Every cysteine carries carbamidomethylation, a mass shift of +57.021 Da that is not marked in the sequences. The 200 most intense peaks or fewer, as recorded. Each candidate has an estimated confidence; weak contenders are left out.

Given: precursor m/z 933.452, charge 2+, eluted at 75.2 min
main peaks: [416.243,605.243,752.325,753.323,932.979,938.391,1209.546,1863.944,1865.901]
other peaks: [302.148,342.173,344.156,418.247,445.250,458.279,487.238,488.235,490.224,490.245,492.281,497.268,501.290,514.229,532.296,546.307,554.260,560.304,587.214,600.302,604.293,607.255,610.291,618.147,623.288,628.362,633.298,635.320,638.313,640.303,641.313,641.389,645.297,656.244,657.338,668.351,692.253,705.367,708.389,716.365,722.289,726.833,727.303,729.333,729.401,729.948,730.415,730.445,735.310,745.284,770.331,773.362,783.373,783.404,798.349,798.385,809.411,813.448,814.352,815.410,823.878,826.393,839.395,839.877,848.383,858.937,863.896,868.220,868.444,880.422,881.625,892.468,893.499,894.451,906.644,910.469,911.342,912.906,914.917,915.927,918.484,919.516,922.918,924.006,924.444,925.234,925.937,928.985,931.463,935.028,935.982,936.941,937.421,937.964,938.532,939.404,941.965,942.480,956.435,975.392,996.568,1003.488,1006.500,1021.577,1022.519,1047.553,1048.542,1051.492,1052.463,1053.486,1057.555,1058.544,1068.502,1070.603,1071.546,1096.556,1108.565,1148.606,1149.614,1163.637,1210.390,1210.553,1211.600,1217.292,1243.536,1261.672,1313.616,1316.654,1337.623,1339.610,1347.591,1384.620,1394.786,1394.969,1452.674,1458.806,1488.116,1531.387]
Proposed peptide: GIMLNQGTIWFDEEGR
Probability correct: 99%
Modified residues: none
Molecular formula: C82H124N22O26S
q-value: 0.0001
From protein: Uncharacterized protein (SAMN05444388_108177, A0A1M5RL74)
Position in protein: 100-115
Stretches of unproven order: G1-I2, L4-N5, G7-T8, E13-R16
Peaks accounted for:
ion	m/z
b3	302.148
y3-NH3	344.156
y4	490.224
y5	605.243
b6-NH3	640.303
b6	657.338
y6	752.325
y6 iso1	753.323
b8-NH3	798.385
b8	815.410
y14-H2O 2+	839.395
y14-NH3 2+	839.877
y14 2+	848.383
b9-H2O	910.469
precursor-H2O 2+	924.444
y7	938.391
y8	1051.492
b10-H2O	1096.556
y10	1209.546
y10 iso1	1210.553
y11	1337.623

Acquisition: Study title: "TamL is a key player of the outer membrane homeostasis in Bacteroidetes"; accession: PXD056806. The biological source of the sample is Flavobacterium johnsoniae. The peptides result from digestion with trypsin. Measured on timsTOF Pro.